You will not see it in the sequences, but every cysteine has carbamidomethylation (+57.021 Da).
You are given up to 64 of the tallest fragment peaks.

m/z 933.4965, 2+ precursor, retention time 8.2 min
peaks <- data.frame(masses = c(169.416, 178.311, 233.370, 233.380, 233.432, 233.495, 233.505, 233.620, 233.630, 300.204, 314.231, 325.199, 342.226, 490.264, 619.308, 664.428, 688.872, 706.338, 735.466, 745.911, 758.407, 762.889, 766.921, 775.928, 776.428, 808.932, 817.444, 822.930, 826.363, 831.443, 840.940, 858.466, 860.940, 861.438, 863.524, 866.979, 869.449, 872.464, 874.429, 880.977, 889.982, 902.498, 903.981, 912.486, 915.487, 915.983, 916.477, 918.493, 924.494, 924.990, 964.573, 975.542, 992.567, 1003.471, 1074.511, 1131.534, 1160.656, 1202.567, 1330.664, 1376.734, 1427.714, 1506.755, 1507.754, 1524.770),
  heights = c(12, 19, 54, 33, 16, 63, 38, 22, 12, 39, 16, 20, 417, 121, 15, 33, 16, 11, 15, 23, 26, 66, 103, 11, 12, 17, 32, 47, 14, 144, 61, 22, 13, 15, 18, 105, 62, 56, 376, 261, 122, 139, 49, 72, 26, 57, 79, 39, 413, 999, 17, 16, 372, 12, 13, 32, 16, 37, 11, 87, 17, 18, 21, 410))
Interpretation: KGRPPKAGAEPASEREVS
Match probability: 0.99
Not ruled out: none
Molecular formula: C78H132N26O27
Calculated mass: 1864.9755 Da
Precursor mass error: +1.6 ppm
Share of listed intensity explained: 80%
Bonds covered: 16 of 17
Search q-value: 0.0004
Stretches of unproven order: P11-A12
Matched peaks: y(4) (490.26), y(5) (619.31), y(6) (706.34), y(8) (874.43), y(9) (1003.47), y(10) (1074.51), y(11) (1131.53), y(12) (1202.57), y(13) (1330.66), y(14) (1427.71), y(15) (1524.77), y(15)^2+ (762.89), y(16)^2+ (840.94), y(17)^2+ (869.45), b(3) (342.23), b(6) (664.43), b(7) (735.47), b(9) (863.52), b(10) (992.57), b(12) (1160.66), b(14) (1376.73), b(14)^2+ (688.87), b(15)^2+ (766.92), b(16)^2+ (831.44), b(17)^2+ (880.98), y(15)-H2O (1506.76), y(15)-NH3 (1507.75), y(17)-NH3^2+ (860.94), b(3)-NH3 (325.20), b(10)-NH3 (975.54), b(15)-NH3^2+ (758.41), b(16)-NH3^2+ (822.93), b(17)-NH3^2+ (872.46), a(3) (314.23), a(10) (964.57), parent-H2O^2+ (924.49), parent-NH3^2+ (924.99), y(17)-NH3^2+ isotope (861.44)

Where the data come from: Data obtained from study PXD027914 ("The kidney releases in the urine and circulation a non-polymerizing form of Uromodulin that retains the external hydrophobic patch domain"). The biological source of the sample is Homo sapiens. Experimental condition: method: Orbitrap Fusion Lumos, chymotrypsin digest, EThcD. Proteins were digested with chymotrypsin. For these spectra the fragmentation method was HCD.